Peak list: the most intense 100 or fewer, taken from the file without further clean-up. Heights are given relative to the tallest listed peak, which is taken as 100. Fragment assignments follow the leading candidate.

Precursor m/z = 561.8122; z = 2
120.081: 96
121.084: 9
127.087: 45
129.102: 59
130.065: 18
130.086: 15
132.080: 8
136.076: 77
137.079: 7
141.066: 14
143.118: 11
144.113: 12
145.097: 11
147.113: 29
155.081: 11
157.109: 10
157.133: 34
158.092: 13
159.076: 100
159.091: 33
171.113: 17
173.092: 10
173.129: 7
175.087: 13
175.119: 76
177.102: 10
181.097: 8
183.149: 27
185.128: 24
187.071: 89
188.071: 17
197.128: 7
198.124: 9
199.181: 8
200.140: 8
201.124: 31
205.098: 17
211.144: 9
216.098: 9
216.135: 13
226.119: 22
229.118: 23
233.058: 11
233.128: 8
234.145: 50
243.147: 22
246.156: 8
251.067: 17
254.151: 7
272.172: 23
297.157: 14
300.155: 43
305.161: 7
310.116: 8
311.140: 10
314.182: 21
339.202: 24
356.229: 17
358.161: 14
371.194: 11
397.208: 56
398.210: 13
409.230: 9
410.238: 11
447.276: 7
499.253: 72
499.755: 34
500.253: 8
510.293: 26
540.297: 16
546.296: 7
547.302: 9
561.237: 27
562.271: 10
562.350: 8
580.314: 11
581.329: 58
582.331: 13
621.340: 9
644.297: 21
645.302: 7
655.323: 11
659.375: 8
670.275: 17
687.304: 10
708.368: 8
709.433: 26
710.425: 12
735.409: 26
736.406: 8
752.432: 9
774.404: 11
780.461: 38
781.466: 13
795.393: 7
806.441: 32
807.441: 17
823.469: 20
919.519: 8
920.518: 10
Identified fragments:
a2: 159.076
b2: 187.071
imm(Y): 136.076
y1-H2O: 129.102
y5: 581.329
y3: 397.208
y2: 234.145
b3: 300.155
y7-NH3: 806.441
y1: 147.113
y6-NH3: 735.409
y4: 510.293
internal AK[+43.0058]A: 314.182
y7: 823.469
internal LAK[+43.0058]: 356.229
y7-NH3 isotope: 807.441
y1-NH3: 130.086
y5 isotope: 582.331
y3 isotope: 398.210
y2-H2O: 216.135
b4: 371.194
y8-NH3 isotope: 920.518
y6: 752.432
y8-NH3: 919.519
y6-NH3 isotope: 736.406
imm(Y) isotope: 137.079
Best hit: DALAK[+43.0058]ALYSK (fairly high, 90%)
Modifications: carbamylation on K5
Chemical formula: C50H83N13O16
Theoretical neutral mass: 1121.6081 Da
Bonds covered: 8 of 9
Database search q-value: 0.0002
Source protein: Myosin (PTSG_02918, F2U3Q4)
Position in protein: 389-398
Species: Salpingoeca rosetta
Neutral mass: 1121.610 Da

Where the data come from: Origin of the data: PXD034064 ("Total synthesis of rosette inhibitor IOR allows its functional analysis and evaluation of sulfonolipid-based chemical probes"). Proteolytic enzyme: trypsin.